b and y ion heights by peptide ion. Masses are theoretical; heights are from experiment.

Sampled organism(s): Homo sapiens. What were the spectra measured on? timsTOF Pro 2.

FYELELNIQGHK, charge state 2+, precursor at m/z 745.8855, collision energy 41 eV
284.172 = 25.1 [y2]
311.139 = 68.1 [b2]
341.193 = 90.2 [y3]
440.182 = 84.7 [b3]
582.336 = 42.9 [y5]
696.379 = 100.0 [y6]
809.463 = 29.4 [y7]
938.505 = 51.5 [y8]
1051.589 = 30.7 [y9]
1207.599 = 91.4 [b10]

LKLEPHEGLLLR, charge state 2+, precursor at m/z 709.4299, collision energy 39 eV
242.186 = 44.1 [b2]
288.203 = 53.3 [y2]
355.270 = 32.6 [b3]
401.287 = 29.1 [y3]
484.313 = 58.2 [b4]
514.371 = 44.4 [y4]
571.393 = 49.6 [y5]
581.366 = 50.1 [b5]
700.435 = 59.1 [y6]
718.425 = 23.3 [b6]
837.494 = 56.8 [y7]
847.467 = 21.3 [b7]
904.489 = 15.0 [b8]
934.547 = 100.0 [y8]
1017.573 = 25.4 [b9]
1063.589 = 25.9 [y9]
1130.657 = 15.6 [b10]
1176.674 = 23.9 [y10]
1304.769 = 22.8 [y11]

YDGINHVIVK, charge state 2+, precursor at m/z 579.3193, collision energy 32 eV
246.181 = 74.0 [y2]
279.098 = 17.6 [b2]
336.119 = 65.6 [b3]
563.246 = 74.0 [b5]
595.393 = 73.3 [y5]
700.305 = 43.5 [b6]
709.436 = 93.1 [y6]
799.373 = 39.7 [b7]
822.520 = 100.0 [y7]
879.541 = 43.5 [y8]
912.457 = 73.3 [b8]
994.568 = 45.8 [y9]

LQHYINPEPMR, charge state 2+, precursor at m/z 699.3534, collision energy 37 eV
379.209 = 100.0 [b3]
403.212 = 66.5 [y3]
542.272 = 30.8 [b4]
629.308 = 54.4 [y5]
743.350 = 42.8 [y6]
856.435 = 73.6 [y7]
995.495 = 52.7 [b8]
1019.498 = 33.5 [y8]
1156.557 = 76.4 [y9]

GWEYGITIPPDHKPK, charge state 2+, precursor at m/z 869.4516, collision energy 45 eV
373.151 = 100.0 [b3]
509.319 = 22.4 [y4]
706.320 = 36.8 [b6]
721.399 = 36.8 [y6]
807.367 = 31.6 [b7]
818.452 = 36.2 [y7]
1145.668 = 44.3 [y10]

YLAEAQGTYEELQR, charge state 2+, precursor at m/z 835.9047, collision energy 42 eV
277.155 = 71.0 [b2]
303.178 = 45.7 [y2]
348.192 = 53.3 [b3]
477.234 = 18.8 [b4]
545.304 = 100.0 [y4]
548.271 = 48.7 [b5]
674.347 = 38.6 [y5]
676.330 = 38.1 [b6]
733.352 = 45.2 [b7]
834.399 = 25.4 [b8]
837.410 = 68.5 [y6]
938.458 = 35.0 [y7]
995.479 = 50.8 [y8]
997.463 = 30.0 [b9]
1123.538 = 66.5 [y9]
1194.575 = 42.1 [y10]
1323.618 = 43.7 [y11]
1394.655 = 31.0 [y12]

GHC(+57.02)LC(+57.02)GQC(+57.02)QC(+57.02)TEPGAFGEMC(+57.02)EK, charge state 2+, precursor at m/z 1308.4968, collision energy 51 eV
696.269 = 93.3 [y5]
1125.470 = 100.0 [y10]
1362.481 = 78.3 [b11]
1491.523 = 65.0 [b12]
1515.591 = 56.7 [y13]

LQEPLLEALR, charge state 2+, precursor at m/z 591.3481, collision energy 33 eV
371.193 = 40.5 [b3]
601.367 = 76.3 [y5]
714.451 = 62.3 [y6]
811.504 = 100.0 [y7]
940.546 = 37.2 [y8]

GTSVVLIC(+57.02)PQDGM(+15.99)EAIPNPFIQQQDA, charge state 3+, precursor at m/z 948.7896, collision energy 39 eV
333.140 = 63.0 [y3]
345.177 = 76.9 [b4]
444.245 = 34.7 [b5]
557.329 = 84.4 [b6]
589.258 = 54.3 [y5]
670.413 = 100.0 [b7]
702.342 = 54.9 [y6]
830.444 = 57.8 [b8]
946.463 = 28.9 [y8]
1055.555 = 38.2 [b10]
1157.559 = 21.4 [y10]
1170.582 = 34.1 [b11]